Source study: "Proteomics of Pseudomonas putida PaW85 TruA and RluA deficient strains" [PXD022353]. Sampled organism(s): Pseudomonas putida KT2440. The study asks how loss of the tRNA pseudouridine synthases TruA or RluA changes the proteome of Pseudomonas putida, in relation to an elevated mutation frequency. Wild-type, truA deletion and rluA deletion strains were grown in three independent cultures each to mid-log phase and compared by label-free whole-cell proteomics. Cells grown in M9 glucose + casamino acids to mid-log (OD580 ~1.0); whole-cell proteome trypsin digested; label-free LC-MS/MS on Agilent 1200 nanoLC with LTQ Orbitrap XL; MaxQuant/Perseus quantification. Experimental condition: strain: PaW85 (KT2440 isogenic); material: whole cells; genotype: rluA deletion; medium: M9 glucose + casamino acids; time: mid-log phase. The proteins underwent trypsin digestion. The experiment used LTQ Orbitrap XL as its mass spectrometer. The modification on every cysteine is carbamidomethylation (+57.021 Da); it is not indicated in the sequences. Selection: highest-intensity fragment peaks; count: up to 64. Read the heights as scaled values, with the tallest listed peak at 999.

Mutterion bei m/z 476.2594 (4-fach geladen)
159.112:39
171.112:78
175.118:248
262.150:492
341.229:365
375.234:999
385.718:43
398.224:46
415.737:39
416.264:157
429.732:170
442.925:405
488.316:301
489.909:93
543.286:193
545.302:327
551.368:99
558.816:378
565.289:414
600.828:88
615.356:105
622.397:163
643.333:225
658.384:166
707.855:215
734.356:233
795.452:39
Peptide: LGGHLVSGHVDGVGEIISR [99%]
Elemental formula: C82H136N26O26
Calculated mass: 1901.0119 Da
Backbone bonds with an ion: 9 of 18
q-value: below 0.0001
Source protein: Riboflavin synthase (ribE, Q88QH8)
Measured neutral mass: 1901.008 Da
Order not fixed by the main ion series: L1-G2, G3-H9, V10-D11, V13-G14
Ions assigned:
y1 175.118
y2 262.150
y3 375.234
y4 488.316
y8^2 415.737
b2 171.112
b9^2 429.732
b12^2 565.289
b14^2 643.333
b15^2 707.855